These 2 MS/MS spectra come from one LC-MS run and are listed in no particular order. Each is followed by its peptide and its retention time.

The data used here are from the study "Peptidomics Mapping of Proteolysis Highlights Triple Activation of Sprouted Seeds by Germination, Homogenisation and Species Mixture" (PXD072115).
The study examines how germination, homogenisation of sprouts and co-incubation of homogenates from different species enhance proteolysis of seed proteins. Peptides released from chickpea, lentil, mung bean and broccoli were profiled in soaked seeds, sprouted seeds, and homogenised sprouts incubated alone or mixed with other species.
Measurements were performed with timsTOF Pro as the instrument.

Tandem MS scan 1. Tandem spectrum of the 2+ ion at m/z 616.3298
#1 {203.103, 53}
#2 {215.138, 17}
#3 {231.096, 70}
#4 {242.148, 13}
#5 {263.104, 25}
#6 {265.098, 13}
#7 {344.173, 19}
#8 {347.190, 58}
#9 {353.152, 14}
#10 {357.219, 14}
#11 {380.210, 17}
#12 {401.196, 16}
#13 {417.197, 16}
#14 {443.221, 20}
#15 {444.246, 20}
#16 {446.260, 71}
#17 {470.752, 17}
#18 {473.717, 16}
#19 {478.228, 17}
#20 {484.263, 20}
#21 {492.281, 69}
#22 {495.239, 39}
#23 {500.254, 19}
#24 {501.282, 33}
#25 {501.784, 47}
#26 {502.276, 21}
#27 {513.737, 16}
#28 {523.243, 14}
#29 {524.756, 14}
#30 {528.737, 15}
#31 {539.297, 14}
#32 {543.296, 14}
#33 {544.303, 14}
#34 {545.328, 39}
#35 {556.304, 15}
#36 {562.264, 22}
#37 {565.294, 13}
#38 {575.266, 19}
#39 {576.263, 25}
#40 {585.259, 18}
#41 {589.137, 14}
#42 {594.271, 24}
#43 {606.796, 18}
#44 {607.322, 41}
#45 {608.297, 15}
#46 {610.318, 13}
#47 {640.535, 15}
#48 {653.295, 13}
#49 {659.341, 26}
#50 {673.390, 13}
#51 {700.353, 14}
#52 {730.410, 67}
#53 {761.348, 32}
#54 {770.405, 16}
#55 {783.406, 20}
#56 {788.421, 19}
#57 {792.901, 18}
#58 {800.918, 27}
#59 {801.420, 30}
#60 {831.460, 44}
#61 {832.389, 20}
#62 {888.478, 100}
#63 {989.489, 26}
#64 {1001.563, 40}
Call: TELGTGQVVAEK
Confidence: secure
Other possibilities: none
Peak identities: 347.19 = y(3), 446.26 = y(4), 545.33 = y(5), 673.39 = y(6), 730.41 = y(7), 831.46 = y(8), 888.48 = y(9), 1001.56 = y(10), 501.28 = y(10)(2+), 231.10 = b(2), 401.20 = b(4), 492.28 = y(10)-H2O(2+), 203.10 = a(2), 607.32 = p-H2O(2+)
tR = 16.2 min

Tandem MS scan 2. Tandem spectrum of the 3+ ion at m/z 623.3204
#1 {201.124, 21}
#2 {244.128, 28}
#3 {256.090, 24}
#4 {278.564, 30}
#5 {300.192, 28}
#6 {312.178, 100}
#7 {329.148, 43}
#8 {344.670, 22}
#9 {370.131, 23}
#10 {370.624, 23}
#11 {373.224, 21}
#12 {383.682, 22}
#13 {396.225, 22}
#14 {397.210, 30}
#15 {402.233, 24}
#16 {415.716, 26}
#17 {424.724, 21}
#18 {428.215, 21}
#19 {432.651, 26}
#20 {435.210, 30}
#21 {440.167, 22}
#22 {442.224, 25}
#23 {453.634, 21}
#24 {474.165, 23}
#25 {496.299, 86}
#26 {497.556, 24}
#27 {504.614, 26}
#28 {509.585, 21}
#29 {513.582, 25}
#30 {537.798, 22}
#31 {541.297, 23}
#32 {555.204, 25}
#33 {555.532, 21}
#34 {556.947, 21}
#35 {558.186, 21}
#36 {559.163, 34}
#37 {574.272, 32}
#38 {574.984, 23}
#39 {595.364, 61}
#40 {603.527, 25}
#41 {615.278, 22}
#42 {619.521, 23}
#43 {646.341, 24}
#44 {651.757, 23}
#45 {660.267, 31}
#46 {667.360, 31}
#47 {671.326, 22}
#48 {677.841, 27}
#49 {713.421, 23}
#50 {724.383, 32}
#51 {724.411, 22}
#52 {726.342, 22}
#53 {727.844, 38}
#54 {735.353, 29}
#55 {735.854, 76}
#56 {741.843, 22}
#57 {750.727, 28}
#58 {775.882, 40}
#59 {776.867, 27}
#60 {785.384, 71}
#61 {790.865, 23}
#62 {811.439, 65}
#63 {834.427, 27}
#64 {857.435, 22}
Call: TVVVDNLDNSSEVAIHR
Confidence: secure
Other possibilities: none
Peak identities: 312.18 = y(2), 496.30 = y(4), 595.36 = y(5), 724.41 = y(6), 811.44 = y(7), 677.84 = y(12)(2+), 735.35 = y(13)(2+), 834.43 = y(15)(2+), 201.12 = b(2), 300.19 = b(3), 726.34 = y(13)-H2O(2+), 775.88 = y(14)-H2O(2+), 724.38 = b(7)-NH3, 329.15 = int(VDN), 428.22 = int(VVDN)
tR = 23.6 min